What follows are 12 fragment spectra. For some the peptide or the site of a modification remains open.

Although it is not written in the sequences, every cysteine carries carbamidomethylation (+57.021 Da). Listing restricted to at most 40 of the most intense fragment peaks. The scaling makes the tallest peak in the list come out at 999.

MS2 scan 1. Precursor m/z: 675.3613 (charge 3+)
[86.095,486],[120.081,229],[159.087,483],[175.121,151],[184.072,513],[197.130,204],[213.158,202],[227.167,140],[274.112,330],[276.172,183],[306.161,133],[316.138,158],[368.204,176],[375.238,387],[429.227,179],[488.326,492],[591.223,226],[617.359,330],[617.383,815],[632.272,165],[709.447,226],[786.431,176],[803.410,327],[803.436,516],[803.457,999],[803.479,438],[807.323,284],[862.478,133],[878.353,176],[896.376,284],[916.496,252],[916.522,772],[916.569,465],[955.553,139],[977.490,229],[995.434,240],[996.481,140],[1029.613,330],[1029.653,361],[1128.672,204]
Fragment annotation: {"175.121": "y1 +R", "375.238": "y3 +VT", "488.326": "y4 +L", "617.359": "y5 +E", "803.436": "y6 +W", "916.522": "y7 +L", "1029.613": "y8 +L", "1128.672": "y9 +V", "591.223": "b5", "896.376": "b8 +SFA", "995.434": "b9 +V", "807.323": "b7-H2O", "878.353": "b8-H2O", "86.095": "immonium L/I", "120.081": "immonium F"}
Proposed sequence: SADMWSFAVLLWELVTR, 99%
Chemical formula: C95H142N22O25S | Measured neutral mass: 2023.062 Da | Order taken from the database: S1-W5, S6-A8, V15-T16

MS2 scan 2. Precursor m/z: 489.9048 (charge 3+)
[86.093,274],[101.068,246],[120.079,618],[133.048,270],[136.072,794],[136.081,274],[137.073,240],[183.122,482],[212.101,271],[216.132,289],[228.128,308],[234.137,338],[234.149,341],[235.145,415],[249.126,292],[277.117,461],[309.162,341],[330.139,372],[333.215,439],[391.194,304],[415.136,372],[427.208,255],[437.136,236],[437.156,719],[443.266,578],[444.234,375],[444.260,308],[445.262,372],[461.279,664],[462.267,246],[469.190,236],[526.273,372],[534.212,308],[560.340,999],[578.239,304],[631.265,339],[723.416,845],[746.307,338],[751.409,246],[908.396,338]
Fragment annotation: {"234.149": "y2 +SK", "333.215": "y3 +V", "461.279": "y4 +Q", "560.340": "y5 +V", "723.416": "y6 +Y", "277.117": "b2 +FE", "437.156": "b3 +C", "534.212": "b4 +P", "631.265": "b5 +P", "216.132": "y2-H2O", "443.266": "y4-H2O", "444.260": "y4-NH3", "249.126": "a2", "309.162": "int PPN", "469.190": "int CPPN", "120.079": "immonium F"}
Proposed sequence: FECPPNYVQVSK, 99%
Chemical formula: C66H98N16O20S | Measured neutral mass: 1466.693 Da | Order taken from the database: F1-E2, S11-K12

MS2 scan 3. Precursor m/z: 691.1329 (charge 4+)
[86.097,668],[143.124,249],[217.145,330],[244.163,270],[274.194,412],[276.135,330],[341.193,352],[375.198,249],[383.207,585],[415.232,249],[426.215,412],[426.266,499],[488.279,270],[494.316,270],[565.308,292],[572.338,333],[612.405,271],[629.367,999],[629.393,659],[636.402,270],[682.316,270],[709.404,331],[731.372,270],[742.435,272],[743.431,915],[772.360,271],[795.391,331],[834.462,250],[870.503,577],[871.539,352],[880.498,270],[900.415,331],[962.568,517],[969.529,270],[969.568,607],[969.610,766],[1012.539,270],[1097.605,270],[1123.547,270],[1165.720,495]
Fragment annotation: {"244.163": "y2 +PK", "572.338": "y5 +LTN", "629.367": "y6 +G", "742.435": "y7 +L", "870.503": "y8 +Q", "969.568": "y9 +V", "682.316": "b7", "795.391": "b8 +L", "1123.547": "b11-H2O", "86.097": "immonium L/I"}
Proposed sequence: GIDPDSPLFQAILDNPVVQLGLTNPK, 90%
Chemical formula: C125H201N31O39 | Measured neutral mass: 2760.502 Da | Order taken from the database: G1-P7, F9-V17, L22-N24, P25-K26

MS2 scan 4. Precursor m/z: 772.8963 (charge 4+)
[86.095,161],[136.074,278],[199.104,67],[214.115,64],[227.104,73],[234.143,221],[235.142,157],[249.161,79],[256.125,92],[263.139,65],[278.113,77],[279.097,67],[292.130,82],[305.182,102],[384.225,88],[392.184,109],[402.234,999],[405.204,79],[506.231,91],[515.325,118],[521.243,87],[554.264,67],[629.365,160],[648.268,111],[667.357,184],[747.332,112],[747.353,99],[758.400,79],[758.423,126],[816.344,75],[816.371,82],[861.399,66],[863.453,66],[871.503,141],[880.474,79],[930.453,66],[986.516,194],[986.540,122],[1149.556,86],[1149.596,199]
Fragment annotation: {"234.143": "y2 +SK", "305.182": "y3 +A", "402.234": "y4 +P", "515.325": "y5 +L", "629.365": "y6 +N", "758.400": "y7 +E", "871.503": "y8 +L", "986.516": "y9 +D", "1149.596": "y10 +Y", "263.139": "b2 +VY", "554.264": "b5 +GSF", "667.357": "b6 +L", "384.225": "y4-H2O", "249.161": "y5-H2O²⁺", "235.142": "a2", "227.104": "int PE", "278.113": "int YN", "279.097": "int YD", "292.130": "int GSF", "392.184": "int LYD", "648.268": "int PESGYN", "86.095": "immonium L/I", "136.074": "immonium Y"}
Proposed sequence: VYGSFLVNPESGYNVSLLYDLENLPASK, 90%
Chemical formula: C142H214N32O45 | Measured neutral mass: 3087.556 Da | Order taken from the database: V1-Y2, G3-F5, V7-L18, S27-K28

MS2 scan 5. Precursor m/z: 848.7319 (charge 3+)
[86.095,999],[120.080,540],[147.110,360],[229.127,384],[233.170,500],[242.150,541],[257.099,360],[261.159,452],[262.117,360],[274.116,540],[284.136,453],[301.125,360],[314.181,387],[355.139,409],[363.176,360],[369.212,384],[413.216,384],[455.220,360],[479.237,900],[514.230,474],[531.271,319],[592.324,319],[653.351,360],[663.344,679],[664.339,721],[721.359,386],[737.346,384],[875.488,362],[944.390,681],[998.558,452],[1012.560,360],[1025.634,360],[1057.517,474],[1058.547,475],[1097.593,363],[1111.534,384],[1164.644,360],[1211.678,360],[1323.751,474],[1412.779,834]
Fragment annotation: {"147.110": "y1 +K", "479.237": "y5", "663.344": "y7 +AL", "261.159": "b2 +FL", "944.390": "b9", "86.095": "immonium L/I", "120.080": "immonium F"}
Proposed sequence: FLCSGGHNALFETFNWALSMGGK, 60%
Measured neutral mass: 2543.174 Da

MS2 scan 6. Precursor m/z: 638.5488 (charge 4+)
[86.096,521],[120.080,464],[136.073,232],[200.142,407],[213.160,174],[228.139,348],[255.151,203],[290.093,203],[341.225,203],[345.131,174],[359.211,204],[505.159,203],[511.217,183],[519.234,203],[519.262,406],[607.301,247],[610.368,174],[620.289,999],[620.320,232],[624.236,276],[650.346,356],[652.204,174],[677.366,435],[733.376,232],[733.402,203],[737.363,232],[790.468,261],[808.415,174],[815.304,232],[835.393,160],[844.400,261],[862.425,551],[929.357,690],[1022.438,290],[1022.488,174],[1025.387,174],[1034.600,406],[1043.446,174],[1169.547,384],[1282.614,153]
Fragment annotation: {"359.211": "y3 +SPR", "519.234": "y4 +C", "620.289": "y5 +T", "733.376": "y6 +L", "862.425": "y7 +E", "1022.438": "y8 +C", "1282.614": "y10 +LF", "345.131": "b3 +CPS", "505.159": "b4 +C", "815.304": "b6 +FY", "929.357": "b7 +N", "255.151": "y2-NH3", "844.400": "y7-H2O", "1025.387": "b8-NH3", "341.225": "int NLL", "86.096": "immonium L/I", "120.080": "immonium F", "136.073": "immonium Y"}
Proposed sequence: CPSCFYNLLNLFCELTCSPR, 90%
Chemical formula: C110H167N29O33S4 | Measured neutral mass: 2550.166 Da | Order taken from the database: C1-S3, F5-Y6, L8-N10, L11-F12, S18-R20

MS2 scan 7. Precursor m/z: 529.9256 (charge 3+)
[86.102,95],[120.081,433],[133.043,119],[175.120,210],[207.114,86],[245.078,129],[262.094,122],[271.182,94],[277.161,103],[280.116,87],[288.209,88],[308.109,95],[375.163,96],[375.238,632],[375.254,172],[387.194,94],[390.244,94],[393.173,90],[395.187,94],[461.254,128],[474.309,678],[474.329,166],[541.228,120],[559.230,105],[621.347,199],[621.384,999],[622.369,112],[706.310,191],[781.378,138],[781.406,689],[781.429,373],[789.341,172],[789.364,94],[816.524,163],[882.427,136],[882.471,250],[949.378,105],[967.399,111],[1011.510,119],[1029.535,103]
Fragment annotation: {"175.120": "y1 +R", "288.209": "y2 +I", "375.238": "y3 +S", "474.309": "y4 +V", "621.384": "y5 +F", "781.406": "y6 +C", "882.471": "y7 +T", "1029.535": "y8 +F", "559.230": "b6", "706.310": "b7 +F", "967.399": "b9 +TC", "271.182": "y2-NH3", "1011.510": "y8-H2O", "541.228": "b6-H2O", "789.341": "b8-H2O", "949.378": "b9-H2O", "245.078": "int DE", "280.116": "int CF-CO", "308.109": "int CF", "120.081": "immonium F", "133.043": "immonium C(cam)"}
Proposed sequence: VADEGSFTCFVSIR, 99%
Chemical formula: C69H106N18O23S | Measured neutral mass: 1586.755 Da | Order taken from the database: V1-S6

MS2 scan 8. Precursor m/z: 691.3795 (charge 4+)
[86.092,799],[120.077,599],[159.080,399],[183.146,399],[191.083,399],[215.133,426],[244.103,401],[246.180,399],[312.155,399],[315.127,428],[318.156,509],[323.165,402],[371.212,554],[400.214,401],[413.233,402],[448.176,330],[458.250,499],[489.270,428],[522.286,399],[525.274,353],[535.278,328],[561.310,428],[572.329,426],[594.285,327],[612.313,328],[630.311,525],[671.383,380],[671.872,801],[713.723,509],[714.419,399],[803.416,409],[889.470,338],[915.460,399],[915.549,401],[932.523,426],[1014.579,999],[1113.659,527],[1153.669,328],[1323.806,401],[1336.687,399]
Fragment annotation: {"246.180": "y2 +VK", "489.270": "y4 +QD", "1014.579": "y9", "1113.659": "y10 +V", "1323.806": "y12 +PL"}
Proposed sequence: VTLSALDTSESSFTPLVVIELAQDVK, 60%
Measured neutral mass: 2761.489 Da

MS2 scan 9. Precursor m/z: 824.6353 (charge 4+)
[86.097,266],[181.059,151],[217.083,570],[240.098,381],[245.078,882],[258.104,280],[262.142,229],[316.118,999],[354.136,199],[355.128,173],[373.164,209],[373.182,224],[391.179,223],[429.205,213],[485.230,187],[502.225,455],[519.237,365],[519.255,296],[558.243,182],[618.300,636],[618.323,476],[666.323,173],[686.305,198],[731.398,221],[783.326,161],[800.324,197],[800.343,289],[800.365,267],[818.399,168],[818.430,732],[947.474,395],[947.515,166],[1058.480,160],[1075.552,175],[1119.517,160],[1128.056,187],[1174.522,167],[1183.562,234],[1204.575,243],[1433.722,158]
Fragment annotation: {"262.142": "y2 +DK", "391.179": "y3 +E", "519.237": "y4 +Q", "731.398": "y6 +LV", "818.430": "y7 +S", "947.474": "y8 +E", "1204.575": "y10 +EQ", "245.078": "b2 +DE", "316.118": "b3 +A", "429.205": "b4 +L", "558.243": "b5 +E", "686.305": "b6 +Q", "800.343": "b7 +N", "502.225": "y4-NH3", "1119.517": "y19-NH3²⁺", "1183.562": "y20-NH3²⁺", "783.326": "b7-NH3", "217.083": "a2", "86.097": "immonium L/I"}
Proposed sequence: DEALEQNIQALEENHQTQEQESLVQEDK, 99%
Chemical formula: C135H215N39O57 | Measured neutral mass: 3294.512 Da | Order taken from the database: D1-E2, I8-Q18, E19-Q20, L23-V24, D27-K28

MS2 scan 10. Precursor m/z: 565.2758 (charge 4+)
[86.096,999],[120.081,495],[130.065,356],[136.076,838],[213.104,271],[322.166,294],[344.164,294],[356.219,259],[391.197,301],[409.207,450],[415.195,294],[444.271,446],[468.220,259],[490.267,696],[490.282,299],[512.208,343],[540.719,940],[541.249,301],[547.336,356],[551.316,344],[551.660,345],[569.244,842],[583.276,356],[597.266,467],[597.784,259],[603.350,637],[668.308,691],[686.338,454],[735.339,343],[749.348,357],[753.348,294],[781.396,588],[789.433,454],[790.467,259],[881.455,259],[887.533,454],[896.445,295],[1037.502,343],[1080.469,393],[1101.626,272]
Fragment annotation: {"490.267": "y5", "603.350": "y6 +I", "789.433": "y7 +W", "512.208": "b8²⁺", "540.719": "b9²⁺ +G", "597.266": "b10²⁺ +I", "735.339": "b12²⁺ +IY", "344.164": "int GTNA", "86.096": "immonium L/I", "120.081": "immonium F", "136.076": "immonium Y"}
Proposed sequence: HQHDFDENGIIYWIGTNAK, 90%
Chemical formula: C102H144N28O31 | Measured neutral mass: 2257.074 Da | Order taken from the database: H1-N8, I11-Y12, G15-K19

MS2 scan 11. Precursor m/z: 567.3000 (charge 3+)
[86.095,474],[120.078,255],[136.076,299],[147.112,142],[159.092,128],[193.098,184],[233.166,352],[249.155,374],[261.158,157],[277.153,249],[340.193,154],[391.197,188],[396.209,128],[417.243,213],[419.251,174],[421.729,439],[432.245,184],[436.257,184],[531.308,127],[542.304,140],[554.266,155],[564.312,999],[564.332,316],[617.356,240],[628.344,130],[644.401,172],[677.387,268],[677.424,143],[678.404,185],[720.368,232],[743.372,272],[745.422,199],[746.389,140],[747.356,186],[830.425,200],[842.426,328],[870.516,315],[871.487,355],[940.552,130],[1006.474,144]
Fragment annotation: {"417.243": "y3 +IER", "564.312": "y4 +F", "677.387": "y5 +I", "277.153": "b2 +YL", "554.266": "b4 +YN", "249.155": "a2", "391.197": "int LYN", "86.095": "immonium L/I", "120.078": "immonium F", "136.076": "immonium Y"}
Proposed sequence: YLYNLNNQIFIER, 90%
Chemical formula: C79H118N20O22 | Measured neutral mass: 1698.878 Da | Order taken from the database: Y1-L2, Y3-N4, L5-Q8, I11-R13

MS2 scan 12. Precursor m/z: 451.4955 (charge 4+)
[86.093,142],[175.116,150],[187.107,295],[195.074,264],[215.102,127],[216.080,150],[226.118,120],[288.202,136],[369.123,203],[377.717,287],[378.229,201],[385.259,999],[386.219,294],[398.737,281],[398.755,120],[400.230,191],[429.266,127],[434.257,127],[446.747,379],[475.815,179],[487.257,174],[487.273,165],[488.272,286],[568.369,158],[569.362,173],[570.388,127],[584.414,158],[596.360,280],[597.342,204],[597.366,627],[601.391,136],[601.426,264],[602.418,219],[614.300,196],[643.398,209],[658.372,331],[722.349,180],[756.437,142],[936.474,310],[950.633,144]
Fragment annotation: {"175.116": "y1 +R", "288.202": "y2 +L", "385.259": "y3 +P", "434.257": "y8²⁺", "215.102": "b2 +DV", "614.300": "b5 +NER", "187.107": "a2"}
Proposed sequence: DVNERPPQPQASVPLR, 90%
Chemical formula: C77H127N25O25 | Measured neutral mass: 1801.953 Da | Order taken from the database: D1-V2, N3-R5, P6-Q8, P9-V13

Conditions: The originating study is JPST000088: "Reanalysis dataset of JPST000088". The sample was obtained from Homo sapiens. Proteolysis: trypsin. Tandem mass spectra were obtained on TripleTOF 5600.